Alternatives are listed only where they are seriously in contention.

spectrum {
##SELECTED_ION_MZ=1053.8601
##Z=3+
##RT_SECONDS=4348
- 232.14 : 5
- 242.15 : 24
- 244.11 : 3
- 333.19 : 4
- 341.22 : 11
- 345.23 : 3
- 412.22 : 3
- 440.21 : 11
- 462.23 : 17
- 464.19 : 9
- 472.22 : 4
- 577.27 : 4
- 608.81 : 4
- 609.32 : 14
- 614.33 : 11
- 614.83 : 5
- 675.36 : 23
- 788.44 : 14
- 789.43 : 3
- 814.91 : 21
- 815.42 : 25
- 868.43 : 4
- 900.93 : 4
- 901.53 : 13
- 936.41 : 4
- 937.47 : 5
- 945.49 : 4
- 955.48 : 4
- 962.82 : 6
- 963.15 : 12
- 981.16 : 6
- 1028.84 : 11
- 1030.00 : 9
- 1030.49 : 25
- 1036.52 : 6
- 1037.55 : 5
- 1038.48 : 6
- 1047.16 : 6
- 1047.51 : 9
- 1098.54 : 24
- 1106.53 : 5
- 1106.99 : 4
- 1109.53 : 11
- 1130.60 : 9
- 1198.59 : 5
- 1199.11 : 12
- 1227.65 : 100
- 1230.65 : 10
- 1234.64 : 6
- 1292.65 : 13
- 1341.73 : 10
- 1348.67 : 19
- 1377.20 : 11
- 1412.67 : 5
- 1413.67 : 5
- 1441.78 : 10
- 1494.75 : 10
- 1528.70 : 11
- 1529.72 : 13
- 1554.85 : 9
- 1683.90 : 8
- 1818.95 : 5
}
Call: GYWGLDASAQ[+0.9840]TTSHELTIPNDLIGC[+57.0215]IIGR, possible; GYWGLDASAQTTSHELTIPNDLIGC[+57.0215]IIGR selected as M+1, unlikely
The 1 Da shift has two readings: isotope or deamidation.
Observed mass: 3158.558 Da
Matched peaks (best match): 232.14: y2; 244.11: int. WG; 345.23: y3; 440.21: int. IPND; 464.19: b4; 472.22: int. WGLD; 577.27: b5; 614.33: y11^2; 675.36: y6; 788.44: y7; 901.53: y8; 945.49: y17-H2O^2; 1130.60: y10; 1199.11: y22^2; 1227.65: y11; 1234.64: y23^2; 1348.67: y25^2; 1377.20: y26^2; 1441.78: y13; 1554.85: y14; 1683.90: y15

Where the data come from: The specimen is from Homo sapiens. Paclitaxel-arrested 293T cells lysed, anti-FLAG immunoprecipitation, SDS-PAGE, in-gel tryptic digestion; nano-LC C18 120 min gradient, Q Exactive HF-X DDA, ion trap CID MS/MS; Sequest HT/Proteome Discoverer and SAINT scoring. The enzyme used for digestion was trypsin. Fragmentation was done with HCD.